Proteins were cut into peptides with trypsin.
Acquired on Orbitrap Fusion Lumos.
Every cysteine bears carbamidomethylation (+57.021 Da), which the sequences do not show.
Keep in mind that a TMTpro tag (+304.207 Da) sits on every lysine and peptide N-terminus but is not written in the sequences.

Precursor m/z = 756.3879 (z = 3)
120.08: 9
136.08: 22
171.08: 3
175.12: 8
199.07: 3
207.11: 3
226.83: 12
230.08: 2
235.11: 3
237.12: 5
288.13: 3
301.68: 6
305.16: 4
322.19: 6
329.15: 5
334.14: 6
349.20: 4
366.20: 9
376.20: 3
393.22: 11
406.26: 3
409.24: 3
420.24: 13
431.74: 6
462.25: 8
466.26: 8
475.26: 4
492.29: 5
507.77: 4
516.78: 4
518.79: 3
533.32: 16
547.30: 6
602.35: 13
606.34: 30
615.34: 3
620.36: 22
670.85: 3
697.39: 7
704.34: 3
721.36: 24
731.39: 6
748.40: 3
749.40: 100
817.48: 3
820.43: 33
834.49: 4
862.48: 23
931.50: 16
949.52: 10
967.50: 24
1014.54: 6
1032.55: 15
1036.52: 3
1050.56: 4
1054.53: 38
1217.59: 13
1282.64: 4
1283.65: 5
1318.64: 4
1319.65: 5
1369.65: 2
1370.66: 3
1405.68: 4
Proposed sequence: DLSELSTYSFVDNVAFR
Estimated confidence: near certain
Also possible: none
Theoretical neutral mass: 2266.1442 Da; Error: -1.0 ppm; Intensity explained: 80%
Fragment annotation: 120.08 imm(F); 136.08 imm(Y); 175.12 y1; 207.11 internal-SF-CO; 230.08 internal-DN; 235.11 internal-SF; 305.16 y2-NH3; 322.19 y2; 329.15 internal-VDN; 376.20 y3-NH3; 393.22 y3; 420.24 b1; 492.29 y4; 533.32 b2; 602.35 b3-H2O; 606.34 y5; 620.36 b3; 704.34 y6-NH3; 721.36 y6; 731.39 b4-H2O; 749.40 b4; 820.43 y7; 834.49 a5; 862.48 b5; 931.50 b6-H2O; 949.52 b6; 967.50 y8; 1032.55 b7-H2O; 1036.52 y9-H2O; 1050.56 b7; 1054.53 y9; 1217.59 y10; 1282.64 b9-H2O; 1283.65 b9-H2O iso1; 1318.64 y11; 1319.65 y11 iso1; 1405.68 y12